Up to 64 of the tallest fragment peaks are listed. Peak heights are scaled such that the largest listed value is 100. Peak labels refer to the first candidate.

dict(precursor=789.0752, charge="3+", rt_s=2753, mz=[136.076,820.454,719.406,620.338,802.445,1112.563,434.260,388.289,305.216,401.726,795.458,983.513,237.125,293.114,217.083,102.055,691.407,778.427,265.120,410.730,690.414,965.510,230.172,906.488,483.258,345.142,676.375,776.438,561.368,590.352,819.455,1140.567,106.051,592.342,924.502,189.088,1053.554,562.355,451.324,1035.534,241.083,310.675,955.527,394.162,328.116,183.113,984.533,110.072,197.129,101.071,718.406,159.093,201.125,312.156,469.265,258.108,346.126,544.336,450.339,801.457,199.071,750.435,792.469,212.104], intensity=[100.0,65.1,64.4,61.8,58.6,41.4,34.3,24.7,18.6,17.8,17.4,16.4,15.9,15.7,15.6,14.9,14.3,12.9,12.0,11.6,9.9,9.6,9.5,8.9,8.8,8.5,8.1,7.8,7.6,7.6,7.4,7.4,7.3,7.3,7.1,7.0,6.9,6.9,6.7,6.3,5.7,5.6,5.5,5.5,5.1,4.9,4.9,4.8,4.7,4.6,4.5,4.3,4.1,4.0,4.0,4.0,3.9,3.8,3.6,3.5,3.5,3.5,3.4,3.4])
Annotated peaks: 106.05 is y1 +S, 795.46 is y4 +K[+304.2071]QE, 924.50 is y5 +E, 1053.55 is y6 +E, 1140.57 is y7 +S, 434.26 is b1 +[+304.2071]-E, 620.34 is b2 +W, 719.41 is b3 +V, 820.45 is b4 +T, 983.51 is b5 +Y, 1112.56 is b6 +E, 217.08 is y2-H2O, 345.14 is y3-H2O, 346.13 is y3-NH3, 778.43 is y4-NH3, 906.49 is y5-H2O, 1035.53 is y6-H2O, 802.45 is b4-H2O, 965.51 is b5-H2O, 592.34 is a2, 691.41 is a3, 955.53 is a5, 183.11 is int. VT-H2O, 201.13 is int. VT, 237.13 is int. TY-CO, 258.11 is int. QE, 265.12 is int. TY, 293.11 is int. YE, 394.16 is int. TYE, 561.37 is int. K[+304.2071]Q, 562.36 is int. EK[+304.2071], 690.41 is int. EK[+304.2071]Q, 819.46 is int. EEK[+304.2071]Q, 101.07 is Imm-Q, 102.06 is Imm-E, 136.08 is Imm-Y, 159.09 is Imm-W, 305.22 is cleaved tag
Candidate sequences: {"[+304.2071]-EWVTYEISEEK[+304.2071]QES": 0.99}
Monoisotopic mass: 2364.1982 Da; Mass error: +2.3 ppm; Explained intensity: 80%; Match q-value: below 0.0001; Protein: Thiosulfate sulfurtransferase/rhodanese-like domain-containing protein 3 (Tstd3, Q9D0B5); Location: 144-157; Precursor neutral mass: 2364.204 Da

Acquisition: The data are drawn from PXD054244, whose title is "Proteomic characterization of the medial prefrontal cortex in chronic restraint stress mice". The sample analysed here came from Mus musculus. Chronic restraint stress was used to model depression in mice, and proteins of the medial prefrontal cortex were compared between stressed and control mice by TMT-labelled quantitative proteomics. Differential proteins were analysed for functional enrichment, pointing to synaptic function, autophagy and Wnt2b/beta-catenin signalling. The sample: material: medial prefrontal cortex. The protease used was trypsin. Acquisition instrument: Orbitrap Fusion Lumos.